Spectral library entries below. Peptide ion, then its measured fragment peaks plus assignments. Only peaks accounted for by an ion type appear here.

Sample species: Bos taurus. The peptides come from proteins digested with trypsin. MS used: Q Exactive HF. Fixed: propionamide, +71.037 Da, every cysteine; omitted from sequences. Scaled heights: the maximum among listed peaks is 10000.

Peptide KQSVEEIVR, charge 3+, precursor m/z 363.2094
701.338[659] b6+;
645.350[732] y5+;
627.346[546] y5-H2O+;
572.304[635] b5+;
516.316[3163] y4+;
498.303[787] y4-H2O+;
443.260[1051] b4+;
426.237[547] b4-NH3+;
387.270[2806] y3+;
344.190[730] b3+;
274.188[3759] y2+;
257.160[1768] b2+;
240.134[631] b2-NH3+;
194.138[462] y3++;
175.119[4511] y1+;
158.091[435] y1-NH3+;
120.081[1719] b2-H2O++;
112.087[683] immonium R-NH3;
102.055[6669] immonium E;
101.071[746] immonium Q;
86.097[10000] immonium L/I;
84.081[6159] immonium K-NH3;
84.045[3230] immonium E-H2O
Estimated confidence: 99%

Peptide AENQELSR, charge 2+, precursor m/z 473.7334
746.379[4761] y6+;
729.351[1649] y6-NH3+;
632.337[2146] y5+;
615.312[610] y5-NH3+;
504.278[4143] y4+;
486.265[605] y4-H2O+;
375.236[2849] y3+;
315.129[1135] b3+;
262.151[4043] y2+;
201.087[6138] b2+;
183.078[511] b2-H2O+;
175.119[6348] y1+;
173.092[10000] a2+;
158.093[759] y1-NH3+;
112.087[648] immonium R-NH3;
102.055[2720] immonium E;
101.072[1127] immonium Q;
87.056[1888] immonium N;
86.097[4143] immonium L/I;
84.045[1566] immonium E-H2O
Estimated confidence: 99%